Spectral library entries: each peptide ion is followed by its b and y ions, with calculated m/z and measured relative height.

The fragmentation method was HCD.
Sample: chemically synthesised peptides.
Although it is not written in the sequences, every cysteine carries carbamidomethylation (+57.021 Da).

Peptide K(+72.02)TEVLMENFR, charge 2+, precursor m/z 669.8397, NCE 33
175.119, 25 y1
302.171, 30 b2
322.187, 7 b5(2+)
322.187, 7 y2
431.214, 31 b3
436.230, 15 y3
452.228, 1 b7(2+)
509.250, 2 b8(2+)
530.282, 8 b4
565.273, 19 y4
643.366, 1 b5
696.313, 48 y5
809.397, 84 y6
908.466, 54 y7
1037.508, 100 y8
1138.556, 59 y9

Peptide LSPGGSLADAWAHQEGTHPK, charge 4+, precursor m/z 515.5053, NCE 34
147.113, 32 y1
201.123, 69 b2
244.166, 100 y2
381.224, 7 y3
412.219, 28 b5
467.230, 45 y8(2+)
499.251, 21 b6
502.749, 50 y9(2+)
539.294, 22 y5
595.789, 32 y10(2+)
612.335, 12 b7
620.299, 13 y18(3+)
631.307, 44 y11(2+)
632.309, 14 b13(2+)
668.336, 19 y6
688.821, 64 y12(2+)
724.339, 28 y13(2+)
796.395, 36 y7
881.419, 19 y17(2+)
933.454, 35 y8
1004.491, 29 y9
1190.570, 6 y10

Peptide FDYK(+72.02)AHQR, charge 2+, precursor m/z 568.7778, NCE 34
175.119, 20 y1
263.103, 24 b2
303.178, 27 y2
356.198, 14 y5(2+)
426.166, 5 b3
437.730, 41 y6(2+)
440.236, 43 y3
495.244, 24 y7(2+)
511.274, 100 y4
626.282, 4 b4
697.319, 2 b5
711.390, 56 y5
834.378, 3 b6
874.453, 51 y6
962.437, 2 b7
989.480, 33 y7

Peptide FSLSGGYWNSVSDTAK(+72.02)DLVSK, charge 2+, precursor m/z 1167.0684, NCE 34
147.113, 54 y1
234.145, 100 y2
333.213, 34 y3
446.297, 61 y4
561.324, 48 y5
761.440, 40 y6
933.525, 29 y8
1135.584, 60 y10

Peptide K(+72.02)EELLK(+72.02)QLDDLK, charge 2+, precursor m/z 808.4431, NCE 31
147.113, 100 y1
260.197, 43 y2
330.166, 70 b2
375.224, 7 y3
459.209, 87 b3
490.251, 13 y4
572.293, 35 b4
579.342, 3 y9(2+)
603.335, 42 y5
731.393, 46 y6
735.390, 4 b11(2+)
931.509, 65 y7
1044.594, 24 y8
1157.678, 51 y9
1241.662, 2 b9
1286.720, 36 y10
1415.763, 40 y11

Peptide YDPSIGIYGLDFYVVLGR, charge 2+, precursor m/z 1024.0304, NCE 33
175.119, 10 y1
232.140, 9 y2
279.098, 11 b2
345.224, 11 y3
376.150, 2 b3
444.293, 12 y4
463.182, 6 b4
543.361, 6 y5
576.266, 4 b5
633.288, 8 b6
706.425, 6 y6
746.372, 7 b7
853.493, 40 y7
884.985, 3 y16(2+)
909.435, 2 b8
968.520, 22 y8
1081.604, 13 y9
1138.625, 65 y10
1301.689, 99 y11
1414.773, 21 y12
1471.794, 100 y13
1584.878, 15 y14
1671.911, 8 y15
1768.963, 3 y16

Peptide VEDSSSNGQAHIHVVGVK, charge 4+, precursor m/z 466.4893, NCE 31
147.113, 80 y1
201.639, 2 y4(2+)
229.118, 85 b2
246.181, 17 y2
251.173, 1 y5(2+)
303.203, 46 y3
344.145, 27 b3
376.245, 3 y7(2+)
402.271, 29 y4
420.239, 9 y12(3+)
431.177, 12 b4
444.774, 19 y8(2+)
449.249, 17 y13(3+)
454.873, 1 b13(3+)
478.260, 13 y14(3+)
480.293, 26 y9(2+)
501.340, 12 y5
507.271, 19 y15(3+)
518.209, 7 b5
544.322, 8 y10(2+)
572.833, 100 y11(2+)
588.627, 3 y17(3+)
605.241, 2 b6
613.276, 2 b12(2+)
629.854, 39 y12(2+)
638.398, 36 y6
673.370, 52 y13(2+)
681.805, 1 b13(2+)
716.886, 64 y14(2+)
751.482, 16 y7
760.402, 12 y15(2+)
776.306, 1 b8
809.384, 2 b16(2+)
817.916, 3 y16(2+)
888.541, 15 y8
904.364, 1 b9
959.578, 12 y9
1087.637, 3 y10
1144.659, 4 y11

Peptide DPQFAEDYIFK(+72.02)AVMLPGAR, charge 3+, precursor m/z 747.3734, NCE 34
175.119, 73 y1
400.230, 83 y4
488.214, 16 b4
513.314, 45 y5
644.355, 90 y6
688.294, 20 b6
743.423, 73 y7
803.321, 21 b7
814.460, 100 y8
966.384, 47 b8
1014.576, 27 y9
1079.468, 36 b9
1161.645, 18 y10
1226.536, 31 b10

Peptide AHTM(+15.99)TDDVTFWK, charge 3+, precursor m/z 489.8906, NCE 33
147.113, 62 y1
209.103, 37 b2
229.097, 4 b4(2+)
279.621, 3 b5(2+)
291.158, 3 y4(2+)
310.151, 19 b3
333.192, 100 y2
457.186, 18 b4
480.261, 49 y3
558.234, 8 b5
581.308, 72 y4
673.261, 8 b6
680.377, 12 y5
788.288, 40 b7
795.404, 18 y6
887.356, 3 b8
910.430, 3 y7